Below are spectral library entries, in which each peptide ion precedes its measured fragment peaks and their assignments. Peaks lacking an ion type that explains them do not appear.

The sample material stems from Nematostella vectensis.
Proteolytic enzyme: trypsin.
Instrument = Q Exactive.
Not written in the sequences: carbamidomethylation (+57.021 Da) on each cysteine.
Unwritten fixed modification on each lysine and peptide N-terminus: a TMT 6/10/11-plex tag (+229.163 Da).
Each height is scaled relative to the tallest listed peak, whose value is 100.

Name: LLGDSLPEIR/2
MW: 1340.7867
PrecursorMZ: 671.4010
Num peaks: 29
112.09 8 imm. R-NH3
158.09 12 y1-NH3
175.12 74 y1
199.11 7 internal PE-CO
227.10 28 internal PE
230.17 96 intact tag
271.18 17 y2-NH3
288.20 100 y2
315.26 31 a1
340.18 11 internal LPE
343.25 49 b1
428.34 5 a2
456.34 21 b2
497.27 22 y4-NH3
513.36 3 b3
514.30 16 y4
627.38 5 y5
628.38 52 b4
696.41 3 y6-H2O
697.41 9 b5-H2O
714.41 70 y6
800.50 12 a6
810.49 10 b6-H2O
828.50 41 b6
829.44 6 y7
886.46 24 y8
999.54 33 y9
1026.60 9 a8
1054.60 37 b8
Probability correct: 99%

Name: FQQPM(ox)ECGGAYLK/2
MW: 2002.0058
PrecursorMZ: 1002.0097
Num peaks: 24
101.07 4 imm. Q
136.08 6 imm. Y
230.17 100 intact tag
349.24 21 a1
376.27 59 y1
377.24 34 b1
477.30 12 a2
489.36 20 y2
505.30 51 b2
605.36 30 a3
633.35 60 b3
652.42 18 y3
723.46 6 y4
780.48 6 y5
837.50 12 y6
942.49 6 b6-CH4SO
970.01 22 p-CH4SO++
997.53 11 y7
1126.57 6 y8
1209.61 4 y9-CH4SO
1287.59 4 b10-CH4SO
1306.66 26 y10-CH4SO
1370.66 5 y10
1450.66 4 b11-CH4SO
Probability correct: 99%